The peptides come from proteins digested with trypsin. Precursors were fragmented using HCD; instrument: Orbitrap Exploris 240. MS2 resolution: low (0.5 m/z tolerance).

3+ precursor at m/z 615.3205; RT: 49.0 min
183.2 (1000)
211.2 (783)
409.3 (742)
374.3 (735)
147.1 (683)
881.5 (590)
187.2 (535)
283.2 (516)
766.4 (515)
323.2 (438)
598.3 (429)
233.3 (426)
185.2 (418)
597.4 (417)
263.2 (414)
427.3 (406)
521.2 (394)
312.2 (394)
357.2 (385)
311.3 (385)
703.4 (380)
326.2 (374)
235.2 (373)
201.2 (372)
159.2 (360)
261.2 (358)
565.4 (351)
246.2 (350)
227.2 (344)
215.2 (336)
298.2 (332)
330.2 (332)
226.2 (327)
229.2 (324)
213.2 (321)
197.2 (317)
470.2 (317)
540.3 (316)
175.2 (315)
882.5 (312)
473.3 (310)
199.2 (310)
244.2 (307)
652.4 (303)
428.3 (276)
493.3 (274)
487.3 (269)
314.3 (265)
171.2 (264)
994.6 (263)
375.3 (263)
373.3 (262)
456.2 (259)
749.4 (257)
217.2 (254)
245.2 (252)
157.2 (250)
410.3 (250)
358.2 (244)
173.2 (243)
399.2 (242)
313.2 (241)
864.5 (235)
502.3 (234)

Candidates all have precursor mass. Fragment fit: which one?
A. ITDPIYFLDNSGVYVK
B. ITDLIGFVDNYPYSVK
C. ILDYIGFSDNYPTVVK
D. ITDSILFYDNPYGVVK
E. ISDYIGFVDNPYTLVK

A, that is, ITDPIYFLDNSGVYVK. Match counts for b and y ions: 14 for A, 5 for B, 5 for C, 8 for D and 5 for E.

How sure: 0.99
Identified fragments:
mz,ion
409.3,y3
147.1,y1
881.5,y8
187.2,a2
766.4,y7
427.3,b4
312.2,b3-18
703.4,b6
565.4,y5
246.2,y2
215.2,b2
330.2,b3
197.2,b2-18
540.3,b5
882.5,y8 iso1
652.4,y6
994.6,y9
410.3,y3 iso1
399.2,a4